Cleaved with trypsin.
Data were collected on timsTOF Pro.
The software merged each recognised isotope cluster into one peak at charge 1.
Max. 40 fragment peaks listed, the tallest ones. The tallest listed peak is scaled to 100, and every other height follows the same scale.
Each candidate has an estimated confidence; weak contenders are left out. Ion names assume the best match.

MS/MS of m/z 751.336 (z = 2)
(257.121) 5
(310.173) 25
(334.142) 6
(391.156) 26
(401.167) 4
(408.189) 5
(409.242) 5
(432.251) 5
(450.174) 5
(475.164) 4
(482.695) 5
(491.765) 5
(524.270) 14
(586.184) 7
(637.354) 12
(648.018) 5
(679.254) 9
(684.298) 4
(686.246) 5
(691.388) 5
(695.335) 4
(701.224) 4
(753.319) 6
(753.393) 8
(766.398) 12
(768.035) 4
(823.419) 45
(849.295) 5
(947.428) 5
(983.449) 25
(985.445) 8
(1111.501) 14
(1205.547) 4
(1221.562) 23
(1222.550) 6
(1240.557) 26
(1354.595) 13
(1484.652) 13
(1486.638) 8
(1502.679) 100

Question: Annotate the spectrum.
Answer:
y2+: 310.173
b3+: 391.156
y3+: 409.242
y4+: 524.270
y5+: 637.354
b5+: 679.254
y6+: 766.398
y7+: 823.419
y8+: 983.449
y9+: 1111.501
y10-H2O+: 1221.562
y10-NH3+: 1222.550
y11+: 1354.595

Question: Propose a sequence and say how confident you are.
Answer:
#1 FDQQC(cam)GELDVYK (0.99)

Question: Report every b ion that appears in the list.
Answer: b3 and b5.

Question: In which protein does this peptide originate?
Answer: Guanylate cyclase soluble subunit alpha-1 (GUCY1A1, Q02108), residues 513 to 524.

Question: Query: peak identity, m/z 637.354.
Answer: The peak at m/z 637.354 is the ion y5+, which here means the last 5 residues (LDVYK), charge 1+.